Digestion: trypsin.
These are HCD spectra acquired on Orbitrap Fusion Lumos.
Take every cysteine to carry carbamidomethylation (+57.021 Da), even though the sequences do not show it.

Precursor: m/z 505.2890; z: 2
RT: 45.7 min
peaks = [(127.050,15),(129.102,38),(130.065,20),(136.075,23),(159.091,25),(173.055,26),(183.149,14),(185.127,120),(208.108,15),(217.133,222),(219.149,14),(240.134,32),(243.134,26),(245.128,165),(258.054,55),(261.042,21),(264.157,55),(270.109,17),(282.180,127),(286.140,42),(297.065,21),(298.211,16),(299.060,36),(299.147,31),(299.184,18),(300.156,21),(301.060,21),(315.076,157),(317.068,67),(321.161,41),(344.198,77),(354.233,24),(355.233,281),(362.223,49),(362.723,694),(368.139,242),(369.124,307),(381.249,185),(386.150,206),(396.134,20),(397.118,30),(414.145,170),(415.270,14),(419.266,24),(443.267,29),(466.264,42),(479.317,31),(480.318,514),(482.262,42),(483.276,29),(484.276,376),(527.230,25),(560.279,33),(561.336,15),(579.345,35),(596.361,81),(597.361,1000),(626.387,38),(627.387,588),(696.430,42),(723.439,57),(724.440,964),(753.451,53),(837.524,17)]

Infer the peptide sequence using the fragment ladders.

The precursor sits at m/z 505.2890 with charge 2+, so the neutral mass is 1008.563 Da.

Stepping through the y ions from the C-terminus, beginning from water plus a proton (19.018):
y1 185.127: +166.109 = R(+10.01)
y2 282.180: +97.053 = P
y3 381.249: +99.069 = V
y4 480.318: +99.069 = V
y5 627.387: +147.069 = F
y6 724.440: +97.053 = P
y7 837.524: +113.084 = L/I
Intact peptide (MH+) less the final y ion: 172.05 = a gap that may be D + G (this step gives no order)

b series from the N-terminal end, starting value H+ (1.007):
b2 173.055: +172.048 = a gap that may be D + G (this step gives no order)
b3 286.140: +113.085 = L/I

These steps get as far as [172.048 Da]LPFVVPR(+10), leaving the gaps open. Read L as L or I.

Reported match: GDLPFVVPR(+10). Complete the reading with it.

172.048 = GD (calculated 172.048)
Calculated mass 1008.563 Da; observed 1008.563 Da.

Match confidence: confident
Fragment ions: 173.055 b2+, 185.127 y1+, 217.133 int. PF-CO, 245.128 int. PF, 282.180 y2+, 286.140 b3+, 344.198 int. PFV, 362.723 y6++, 381.249 y3+, 419.266 y7++, 443.267 int. PFVV, 480.318 y4+, 627.387 y5+, 724.440 y6+, 837.524 y7+